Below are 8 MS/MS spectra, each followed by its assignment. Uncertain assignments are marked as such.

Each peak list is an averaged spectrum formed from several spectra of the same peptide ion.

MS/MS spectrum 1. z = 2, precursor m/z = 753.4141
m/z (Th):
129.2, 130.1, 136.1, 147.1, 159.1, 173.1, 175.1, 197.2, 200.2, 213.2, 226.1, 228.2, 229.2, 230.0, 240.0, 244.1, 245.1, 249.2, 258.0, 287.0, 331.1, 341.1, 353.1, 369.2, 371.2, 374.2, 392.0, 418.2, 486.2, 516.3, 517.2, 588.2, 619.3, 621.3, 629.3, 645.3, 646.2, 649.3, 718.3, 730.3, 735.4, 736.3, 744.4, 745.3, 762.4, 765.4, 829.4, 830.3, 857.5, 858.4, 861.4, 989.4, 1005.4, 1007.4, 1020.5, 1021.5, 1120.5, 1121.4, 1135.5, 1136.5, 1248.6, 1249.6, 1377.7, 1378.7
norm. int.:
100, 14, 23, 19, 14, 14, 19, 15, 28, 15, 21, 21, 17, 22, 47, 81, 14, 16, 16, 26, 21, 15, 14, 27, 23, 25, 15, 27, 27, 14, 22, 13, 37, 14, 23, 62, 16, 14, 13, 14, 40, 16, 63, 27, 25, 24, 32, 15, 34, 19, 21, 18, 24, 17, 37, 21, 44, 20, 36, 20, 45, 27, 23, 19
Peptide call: KELDYLVGAVSSPK (99%)
Calculated mass: 1504.8137 Da
Peak assignments:
* 129.2 = y1-18
* 136.1 = imm. Y
* 147.1 = y1
* 226.1 = y2-18
* 230.0 = a2
* 240.0 = b2-18
* 244.1 = y2
* 258.0 = b2
* 331.1 = y3
* 353.1 = b3-18
* 371.2 = b3
* 418.2 = y4
* 486.2 = b4
* 517.2 = y5
* 588.2 = y6
* 621.3 = a5
* 645.3 = y7
* 646.2 = y7 13C
* 649.3 = b5
* 762.4 = b6
* 857.5 = y9
* 858.4 = y9 13C
* 861.4 = b7
* 989.4 = b9
* 1020.5 = y10
* 1021.5 = y10 13C
* 1135.5 = y11
* 1136.5 = y11 13C
* 1248.6 = y12
* 1249.6 = y12 13C
* 1377.7 = y13
* 1378.7 = y13 13C

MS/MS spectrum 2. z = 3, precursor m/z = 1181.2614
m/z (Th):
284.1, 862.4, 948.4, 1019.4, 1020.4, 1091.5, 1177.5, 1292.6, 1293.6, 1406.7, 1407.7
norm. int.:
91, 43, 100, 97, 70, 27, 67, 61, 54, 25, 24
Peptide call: GILYVDEVNLLDDHLVDVLLDSAASGWN[+0.9840]TVER (40%) / GILYVDEVN[+0.9840]LLDDHLVDVLLDSAASGWNTVER (15%) / something unlisted (45%)
The doubt is over which residue is modified.
Peak assignments (top candidate):
* 284.1 = b3
* 862.4 = y7
* 1020.4 = y9
* 1091.5 = y10
* 1293.6 = y12
* 1406.7 = y13
* 1407.7 = y13 13C

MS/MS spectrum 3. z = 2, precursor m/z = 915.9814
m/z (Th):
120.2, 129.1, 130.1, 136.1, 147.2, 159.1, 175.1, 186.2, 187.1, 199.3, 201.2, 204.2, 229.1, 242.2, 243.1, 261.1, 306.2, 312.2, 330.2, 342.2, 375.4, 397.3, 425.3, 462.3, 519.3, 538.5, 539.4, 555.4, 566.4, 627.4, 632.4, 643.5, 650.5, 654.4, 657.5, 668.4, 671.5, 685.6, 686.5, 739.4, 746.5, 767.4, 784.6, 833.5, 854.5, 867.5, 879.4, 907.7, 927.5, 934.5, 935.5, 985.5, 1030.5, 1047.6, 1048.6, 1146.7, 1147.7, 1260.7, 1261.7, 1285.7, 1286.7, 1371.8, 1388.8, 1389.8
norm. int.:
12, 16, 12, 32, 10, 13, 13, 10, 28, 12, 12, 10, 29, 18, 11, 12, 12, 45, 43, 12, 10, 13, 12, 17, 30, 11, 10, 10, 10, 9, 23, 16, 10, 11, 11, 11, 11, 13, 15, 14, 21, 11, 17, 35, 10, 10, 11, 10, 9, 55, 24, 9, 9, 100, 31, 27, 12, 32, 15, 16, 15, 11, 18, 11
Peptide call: IDTIQNVLTSNLGSNGGK (99%)
Calculated mass: 1829.9483 Da
Peak assignments:
* 129.1 = y1-18
* 147.2 = y1
* 186.2 = y2-18
* 201.2 = a2
* 204.2 = y2
* 229.1 = b2
* 261.1 = y3
* 312.2 = b3-18
* 330.2 = b3
* 375.4 = y4
* 425.3 = b4-18
* 462.3 = y5
* 519.3 = y6
* 632.4 = y7
* 668.4 = b6-17
* 746.5 = y8
* 767.4 = b7-17
* 784.6 = b7
* 833.5 = y9
* 934.5 = y10
* 935.5 = y10 13C
* 1030.5 = y11-17
* 1047.6 = y11
* 1048.6 = y11 13C
* 1146.7 = y12
* 1147.7 = y12 13C
* 1260.7 = y13
* 1261.7 = y13 13C
* 1388.8 = y14
* 1389.8 = y14 13C

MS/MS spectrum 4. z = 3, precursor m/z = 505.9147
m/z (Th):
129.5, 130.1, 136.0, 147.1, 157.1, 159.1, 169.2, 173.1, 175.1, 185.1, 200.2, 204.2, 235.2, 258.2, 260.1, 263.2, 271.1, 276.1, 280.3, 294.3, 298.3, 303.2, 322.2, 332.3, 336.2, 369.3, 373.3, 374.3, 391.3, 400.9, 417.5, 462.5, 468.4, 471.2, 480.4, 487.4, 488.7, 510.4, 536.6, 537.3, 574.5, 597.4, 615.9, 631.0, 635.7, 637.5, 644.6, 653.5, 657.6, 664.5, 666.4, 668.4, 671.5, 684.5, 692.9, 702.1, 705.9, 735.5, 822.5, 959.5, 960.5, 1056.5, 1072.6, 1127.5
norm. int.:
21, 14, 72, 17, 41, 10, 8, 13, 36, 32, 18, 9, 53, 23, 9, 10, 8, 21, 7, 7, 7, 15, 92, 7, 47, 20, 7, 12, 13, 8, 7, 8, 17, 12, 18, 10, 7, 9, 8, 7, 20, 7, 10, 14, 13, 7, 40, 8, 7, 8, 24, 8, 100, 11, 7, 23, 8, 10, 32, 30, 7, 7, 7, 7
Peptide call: IAAGMLHSAC[+57.0215]IDEK (99%)
Calculated mass: 1514.7221 Da
Peak assignments:
* 130.1 = y1-17
* 147.1 = y1
* 157.1 = a2
* 185.1 = b2
* 258.2 = y2-18
* 276.1 = y2
* 373.3 = y3-18
* 374.3 = y3-17
* 391.3 = y3 or b8^2
* 468.4 = y13^3
* 471.2 = y8-18^2
* 480.4 = y8^2
* 536.6 = y9^2
* 631.0 = y11^2
* 664.5 = y5
* 666.4 = y12^2
* 692.9 = y13-18^2
* 702.1 = y13^2
* 735.5 = y6
* 822.5 = y7
* 959.5 = y8
* 960.5 = y8 13C
* 1072.6 = y9

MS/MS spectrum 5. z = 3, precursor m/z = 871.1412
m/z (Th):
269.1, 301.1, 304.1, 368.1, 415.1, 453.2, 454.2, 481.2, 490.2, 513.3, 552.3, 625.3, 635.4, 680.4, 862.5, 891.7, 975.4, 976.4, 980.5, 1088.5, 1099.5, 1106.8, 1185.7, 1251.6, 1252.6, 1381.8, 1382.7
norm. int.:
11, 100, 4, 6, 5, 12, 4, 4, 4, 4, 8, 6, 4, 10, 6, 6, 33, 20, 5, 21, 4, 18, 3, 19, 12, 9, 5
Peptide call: IAGSAQGSASSSLISWQKPIELVPGK (90%)
Calculated mass: 2610.4017 Da
Peak assignments:
* 301.1 = y3
* 513.3 = y5
* 625.3 = y6-17
* 891.7 = y16^2
* 980.5 = y9
* 1099.5 = b13-18
* 1106.8 = y21^2 or b22^2
* 1185.7 = y23^2
* 1381.8 = y12
* 1382.7 = y12 13C

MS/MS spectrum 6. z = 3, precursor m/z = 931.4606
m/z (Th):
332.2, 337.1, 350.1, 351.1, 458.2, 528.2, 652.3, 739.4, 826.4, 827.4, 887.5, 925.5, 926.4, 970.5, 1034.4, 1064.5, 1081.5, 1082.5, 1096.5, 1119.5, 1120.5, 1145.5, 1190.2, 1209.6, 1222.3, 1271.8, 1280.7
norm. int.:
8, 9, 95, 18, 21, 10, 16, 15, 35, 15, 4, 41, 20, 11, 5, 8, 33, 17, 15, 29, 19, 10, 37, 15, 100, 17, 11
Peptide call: IHVPGPLYM[+15.9949]TEEEAQGVVSSGHSVPR (90%)
Calculated mass: 2791.3599 Da
Peak assignments:
* 332.2 = b3-18
* 350.1 = b3
* 351.1 = b3 13C
* 458.2 = y4
* 652.3 = y6
* 739.4 = y7
* 826.4 = y8
* 827.4 = y8 13C
* 925.5 = y9
* 926.4 = y9 13C
* 1064.5 = y11-17
* 1081.5 = y11
* 1082.5 = y11 13C
* 1096.5 = y20^2
* 1145.5 = y21^2
* 1209.6 = y12
* 1222.3 = y23^2
* 1271.8 = y24^2
* 1280.7 = y13

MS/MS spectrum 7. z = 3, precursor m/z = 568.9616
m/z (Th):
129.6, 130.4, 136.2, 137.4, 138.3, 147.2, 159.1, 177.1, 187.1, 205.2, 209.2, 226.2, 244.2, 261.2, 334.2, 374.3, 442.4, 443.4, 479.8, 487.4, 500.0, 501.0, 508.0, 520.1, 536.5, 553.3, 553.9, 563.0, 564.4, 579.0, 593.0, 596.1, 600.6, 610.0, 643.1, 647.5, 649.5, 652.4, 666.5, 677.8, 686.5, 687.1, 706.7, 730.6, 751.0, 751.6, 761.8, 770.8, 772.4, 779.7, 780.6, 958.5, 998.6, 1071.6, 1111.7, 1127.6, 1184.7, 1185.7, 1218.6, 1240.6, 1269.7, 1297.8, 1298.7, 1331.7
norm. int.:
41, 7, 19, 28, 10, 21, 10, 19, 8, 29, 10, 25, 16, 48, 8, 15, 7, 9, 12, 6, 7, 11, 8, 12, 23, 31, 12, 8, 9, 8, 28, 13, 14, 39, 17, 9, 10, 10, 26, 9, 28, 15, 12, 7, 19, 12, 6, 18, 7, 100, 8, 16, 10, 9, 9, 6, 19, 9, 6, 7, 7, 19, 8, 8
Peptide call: FGESFHREDLLINK (99%)
Calculated mass: 1703.8631 Da
Peak assignments:
* 147.2 = y1
* 177.1 = a2
* 187.1 = b2-18
* 205.2 = b2
* 244.2 = y2-17 or y4^2
* 261.2 = y2
* 334.2 = b3
* 374.3 = y3
* 487.4 = y4
* 501.0 = y8^2
* 520.1 = y13^3
* 553.3 = b9^2
* 563.0 = precursor-18^3
* 600.6 = y5
* 610.0 = b10^2
* 643.1 = y10^2
* 666.5 = b11^2
* 686.5 = y11^2
* 751.0 = y12^2
* 779.7 = y13^2
* 1218.6 = b10
* 1331.7 = b11

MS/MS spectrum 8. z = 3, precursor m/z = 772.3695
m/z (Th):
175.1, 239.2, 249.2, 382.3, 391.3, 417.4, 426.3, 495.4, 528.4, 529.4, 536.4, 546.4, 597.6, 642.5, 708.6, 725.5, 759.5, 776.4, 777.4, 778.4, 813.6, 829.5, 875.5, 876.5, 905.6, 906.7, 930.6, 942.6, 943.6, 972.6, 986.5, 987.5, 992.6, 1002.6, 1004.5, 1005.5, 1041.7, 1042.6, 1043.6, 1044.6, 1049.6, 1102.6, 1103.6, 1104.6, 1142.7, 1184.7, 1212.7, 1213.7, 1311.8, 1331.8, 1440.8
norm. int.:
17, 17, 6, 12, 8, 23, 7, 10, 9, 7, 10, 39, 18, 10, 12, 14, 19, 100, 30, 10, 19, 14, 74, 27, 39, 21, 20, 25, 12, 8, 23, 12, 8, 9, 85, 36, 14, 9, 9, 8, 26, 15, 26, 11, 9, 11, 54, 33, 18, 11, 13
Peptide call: GPLPFHLETGYVEVDDENGAR (99%)
Calculated mass: 2314.0866 Da
Peak assignments:
* 175.1 = y1
* 417.4 = y4
* 528.4 = y5-18
* 546.4 = y5
* 776.4 = y7
* 875.5 = y8
* 876.5 = y8 13C
* 986.5 = y9-18
* 992.6 = b9
* 1004.5 = y9
* 1005.5 = y9 13C
* 1049.6 = b10
* 1103.6 = y10
* 1104.6 = y10 13C
* 1212.7 = b11
* 1213.7 = b11 13C
* 1311.8 = b12
* 1440.8 = b13

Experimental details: The sample is from Zea mays. Precursor fragmentation: HCD. Fragment tolerance: 0.5 m/z.